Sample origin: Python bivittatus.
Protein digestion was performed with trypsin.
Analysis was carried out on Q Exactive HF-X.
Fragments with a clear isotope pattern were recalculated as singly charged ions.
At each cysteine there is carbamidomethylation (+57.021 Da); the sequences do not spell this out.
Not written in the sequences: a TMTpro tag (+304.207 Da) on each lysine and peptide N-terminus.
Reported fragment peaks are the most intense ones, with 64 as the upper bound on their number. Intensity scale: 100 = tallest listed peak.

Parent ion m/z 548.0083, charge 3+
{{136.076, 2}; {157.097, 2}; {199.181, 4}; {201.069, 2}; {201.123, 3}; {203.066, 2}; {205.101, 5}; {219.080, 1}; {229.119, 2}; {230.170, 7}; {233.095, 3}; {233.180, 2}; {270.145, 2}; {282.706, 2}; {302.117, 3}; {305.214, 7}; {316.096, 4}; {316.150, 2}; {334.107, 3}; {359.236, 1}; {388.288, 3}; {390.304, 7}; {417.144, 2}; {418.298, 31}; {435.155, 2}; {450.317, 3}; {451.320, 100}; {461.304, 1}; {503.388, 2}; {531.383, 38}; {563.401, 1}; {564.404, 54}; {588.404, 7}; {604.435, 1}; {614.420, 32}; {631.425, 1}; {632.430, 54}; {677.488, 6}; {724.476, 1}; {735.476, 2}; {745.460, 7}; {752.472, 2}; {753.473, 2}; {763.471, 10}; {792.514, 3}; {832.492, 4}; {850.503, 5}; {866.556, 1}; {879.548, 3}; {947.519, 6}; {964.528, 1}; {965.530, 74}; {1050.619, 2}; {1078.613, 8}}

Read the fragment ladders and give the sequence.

Precursor (3+) at m/z 548.0083: neutral mass 1641.003 Da.

y series | from C-terminus | start H2O + H+ (19.018):
y1 451.320: +432.302 = K(+304.21)
y2 564.404: +113.084 = L/I
y3 677.488: +113.084 = L/I
y4 792.514: +115.026 = D
y5 879.548: +87.034 = S
What remains between the final y ion and the whole peptide (MH+)? 762.46 = a stretch that the mass alone does not identify

b series, read from the N-terminus, starting from a proton (1.007):
b1 418.298: +417.291 = L/I with the terminal +304.21
b2 531.383: +113.085 = L/I
b3 632.430: +101.047 = T
b4 763.471: +131.041 = M
b5 850.503: +87.032 = S
b6 965.530: +115.027 = D
b7 1078.613: +113.083 = L/I
Subtracting water and the last b ion from MH+: 545.39 = a gap that could be K(+304.21) + L/I

The match is IITMSDLIK (calculated mass 1641.003 Da). The steps do not tell L from I, so the letters chosen there are not shown by the ladders.

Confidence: 0.99
Peak identities: int. MS-H2O (201.069), int. DL-CO (201.123), int. SD (203.066), int. TM-CO (205.101), int. MS (219.080), int. DL (229.119), int. TM (233.095), y2(2+) (282.706), whole tag (305.214), int. MSD-H2O (316.096), int. SDL (316.150), int. MSD (334.107), a1 (390.304), b1 (418.298), int. TMSD (435.155), y1 (451.320), a2 (503.388), b2 (531.383), y2 (564.404), a3 (604.435), b3-H2O (614.420), b3 (632.430), y3 (677.488), a4 (735.476), b4-H2O (745.460), b4 (763.471), y4 (792.514), b5-H2O (832.492), b5 (850.503), y5 (879.548), b6-H2O (947.519), b6 (965.530), a7 (1050.619), b7 (1078.613)